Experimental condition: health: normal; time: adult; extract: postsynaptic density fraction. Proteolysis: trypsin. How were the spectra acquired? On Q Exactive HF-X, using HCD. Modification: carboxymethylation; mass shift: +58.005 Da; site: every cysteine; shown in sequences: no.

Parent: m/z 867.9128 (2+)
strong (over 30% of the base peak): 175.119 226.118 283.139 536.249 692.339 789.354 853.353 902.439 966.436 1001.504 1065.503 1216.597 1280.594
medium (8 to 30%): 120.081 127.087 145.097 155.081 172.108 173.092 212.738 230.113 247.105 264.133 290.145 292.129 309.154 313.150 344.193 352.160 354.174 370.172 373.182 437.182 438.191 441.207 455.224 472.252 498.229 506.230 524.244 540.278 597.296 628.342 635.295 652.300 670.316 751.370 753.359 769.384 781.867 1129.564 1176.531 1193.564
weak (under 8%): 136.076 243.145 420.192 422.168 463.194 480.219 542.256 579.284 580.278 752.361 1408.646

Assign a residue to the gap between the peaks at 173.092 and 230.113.
The spacing comes out at 57.021. That corresponds to glycine (G), residue mass 57.021.

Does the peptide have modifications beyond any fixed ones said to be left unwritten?
Modified: yes (oxidation on M14).

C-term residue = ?
Arginine, symbol R.

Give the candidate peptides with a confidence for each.
TAGPQSQVLCGVVM[Oxidation]DR
How sure: 99%

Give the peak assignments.
145.097 = a2 | 155.081 = b2-H2O | 173.092 = b2 | 175.119 = y1 | 226.118 = int(PQ) | 230.113 = b3 | 283.139 = int(GPQ) | 290.145 = y2 | 309.154 = b4-H2O | 313.150 = int(PQS) | 354.174 = int(AGPQ) | 370.172 = int(GPQS) | 373.182 = y3-CH4SO | 437.182 = y3 | 441.207 = int(PQSQ) | 455.224 = b5 | 472.252 = y4-CH4SO | 524.244 = b6-H2O | 536.249 = y4 | 540.278 = int(PQSQV) | 542.256 = b6 | 628.342 = y6-CH4SO | 652.300 = b7-H2O | 670.316 = b7 | 692.339 = y6 | 751.370 = b8-H2O | 752.361 = b8-NH3 | 753.359 = y13^2 | 769.384 = b8 | 781.867 = y14^2 | 789.354 = y7-CH4SO | 853.353 = y7 | 902.439 = y8-CH4SO | 966.436 = y8 | 1001.504 = y9-CH4SO | 1065.503 = y9 | 1129.564 = y10-CH4SO | 1176.531 = y10-NH3 | 1193.564 = y10 | 1216.597 = y11-CH4SO | 1280.594 = y11 | 1408.646 = y12

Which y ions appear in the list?
y1, y2, y3, y4, y6, y7, y8, y9, y10, y11, y12, y13 and y14.

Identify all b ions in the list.
b2, b3, b5, b6, b7 and b8.